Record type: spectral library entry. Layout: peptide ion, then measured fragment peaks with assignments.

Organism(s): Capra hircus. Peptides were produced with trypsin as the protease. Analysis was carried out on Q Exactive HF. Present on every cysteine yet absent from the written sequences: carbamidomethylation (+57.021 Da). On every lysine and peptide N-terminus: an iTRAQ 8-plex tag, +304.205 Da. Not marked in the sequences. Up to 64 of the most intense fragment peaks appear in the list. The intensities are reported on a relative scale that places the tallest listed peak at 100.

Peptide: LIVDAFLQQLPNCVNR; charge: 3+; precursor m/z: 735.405
101.071; 34 <Imm-Q>
110.072; 18
111.879; 14
136.077; 14
145.101; 14
147.109; 38
149.117; 12
171.189; 15
171.283; 23
175.120; 27 <y1>
191.106; 33
201.182; 30
212.103; 18 <internal-PN>
219.191; 22
221.195; 21
227.416; 51
242.150; 20 <internal-LQ>
245.087; 13
305.210; 19 <cleaved tag>
372.131; 21 <internal-PNC>
418.294; 79 <b1>
451.314; 14
470.079; 14
497.245; 13
517.253; 22
531.378; 45 <b2>
548.366; 17
549.371; 22
717.429; 68
745.470; 57 <b4>
759.354; 100 <y6>
816.509; 73 <b5>
823.397; 12
872.445; 27 <y7>
963.578; 36 <b6>
1128.572; 15 <y9>
How sure: very strong, 99%